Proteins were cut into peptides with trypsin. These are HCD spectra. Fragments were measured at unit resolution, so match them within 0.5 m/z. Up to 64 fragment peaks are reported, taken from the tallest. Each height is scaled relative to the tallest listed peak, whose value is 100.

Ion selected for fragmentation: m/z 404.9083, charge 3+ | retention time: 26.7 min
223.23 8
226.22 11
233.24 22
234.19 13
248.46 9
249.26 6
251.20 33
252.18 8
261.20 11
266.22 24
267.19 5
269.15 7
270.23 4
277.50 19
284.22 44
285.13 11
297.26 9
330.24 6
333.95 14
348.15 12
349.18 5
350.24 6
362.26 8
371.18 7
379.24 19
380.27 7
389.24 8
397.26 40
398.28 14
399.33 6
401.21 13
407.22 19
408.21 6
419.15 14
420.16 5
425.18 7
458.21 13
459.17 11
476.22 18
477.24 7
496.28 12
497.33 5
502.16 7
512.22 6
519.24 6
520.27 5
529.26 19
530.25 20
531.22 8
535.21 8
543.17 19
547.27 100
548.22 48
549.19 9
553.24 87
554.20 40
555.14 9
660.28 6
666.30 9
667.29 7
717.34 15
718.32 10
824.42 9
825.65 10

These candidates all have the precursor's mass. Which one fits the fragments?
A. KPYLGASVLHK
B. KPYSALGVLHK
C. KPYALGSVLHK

B

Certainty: 99%
Matched peaks:
ion	m/z
b5	547.27
y5	553.24
b5 M+1	548.22
y2	284.22
y3	397.26
y5 M+1	554.20
y3-H2O	379.24
y5(2+)	277.50
b5-H2O	529.26
b4	476.22
b7	717.34
y3 M+1	398.28
y6(2+)	333.95
b4-H2O	458.21
y4	496.28
b2	226.22
y8	824.42
b3	389.24
b3-H2O	371.18
b4 M+1	477.24
b6	660.28
y4 M+1	497.33